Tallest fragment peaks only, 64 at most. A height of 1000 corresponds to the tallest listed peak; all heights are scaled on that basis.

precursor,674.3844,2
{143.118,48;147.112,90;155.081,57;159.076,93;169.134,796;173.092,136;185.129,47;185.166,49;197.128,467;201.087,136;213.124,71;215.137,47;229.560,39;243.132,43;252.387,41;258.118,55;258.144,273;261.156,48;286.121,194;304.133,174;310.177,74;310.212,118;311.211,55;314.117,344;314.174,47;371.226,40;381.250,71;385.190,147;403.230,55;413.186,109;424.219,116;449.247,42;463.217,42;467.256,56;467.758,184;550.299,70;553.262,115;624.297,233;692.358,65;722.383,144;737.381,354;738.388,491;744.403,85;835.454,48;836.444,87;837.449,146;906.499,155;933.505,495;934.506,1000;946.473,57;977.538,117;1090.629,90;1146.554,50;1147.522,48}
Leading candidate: TGVLAAITAFAANK - 0.90
Formula: C61H102N16O18 | Theoretical neutral mass: 1346.7558 Da | Explained intensity: 15% | Backbone bonds with an ion: 10 of 13 | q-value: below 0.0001 | Order taken from the database: T1-G2, T8-A9
Annotation: {"147.112": "y1+", "159.076": "b2+", "258.144": "b3+", "261.156": "y2+", "371.226": "b4+", "403.230": "y4+", "550.299": "y5+", "722.383": "y7+", "835.454": "y8+", "906.499": "y9+", "977.538": "y10+", "1090.629": "y11+"}

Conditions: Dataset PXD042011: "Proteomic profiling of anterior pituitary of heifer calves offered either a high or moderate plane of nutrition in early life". The biological material was derived from Bos taurus. The sample: material: anterior pituitary; treatment: high plane of nutrition; time: 21 weeks of age. Proteins were digested with trypsin. For these measurements the instrument was Q Exactive HF and fragmentation was done by HCD.